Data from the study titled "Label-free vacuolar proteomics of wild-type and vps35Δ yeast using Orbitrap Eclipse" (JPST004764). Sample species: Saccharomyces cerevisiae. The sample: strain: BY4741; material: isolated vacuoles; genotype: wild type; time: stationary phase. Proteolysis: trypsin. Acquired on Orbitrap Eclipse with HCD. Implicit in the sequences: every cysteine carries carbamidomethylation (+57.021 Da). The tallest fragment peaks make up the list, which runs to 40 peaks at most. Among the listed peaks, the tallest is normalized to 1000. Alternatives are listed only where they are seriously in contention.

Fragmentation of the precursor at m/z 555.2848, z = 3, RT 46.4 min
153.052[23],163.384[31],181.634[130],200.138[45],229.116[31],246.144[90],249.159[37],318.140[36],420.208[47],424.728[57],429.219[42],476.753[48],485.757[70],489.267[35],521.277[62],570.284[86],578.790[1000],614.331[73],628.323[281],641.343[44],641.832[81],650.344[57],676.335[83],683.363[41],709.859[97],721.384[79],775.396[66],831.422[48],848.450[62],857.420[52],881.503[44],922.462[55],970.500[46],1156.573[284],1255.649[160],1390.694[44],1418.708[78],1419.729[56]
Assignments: y2 +IN at 246.144, b4 at 570.284, b5 +L at 683.363, b7 +SS at 857.420, b7++ at 429.219, b8 +L at 970.500, b8++ at 485.757, b9++ +A at 521.277, b10 +D at 1156.573, b10++ at 578.790, b11 +V at 1255.649, b11++ at 628.323, b12 +Y at 1418.708, b12++ at 709.859, y2-NH3 at 229.116, y6-H2O at 676.335, b7-H2O++ at 420.208, b8-H2O++ at 476.753
Suggested sequence: FRHELSSLADVYIN
Match confidence: 99%
Error: -2.4 ppm
Share of listed intensity explained: 70%
Taxon: Saccharomyces cerevisiae
Observed mass: 1662.833 Da
Residues whose order the peaks leave open: F1-E4, I13-N14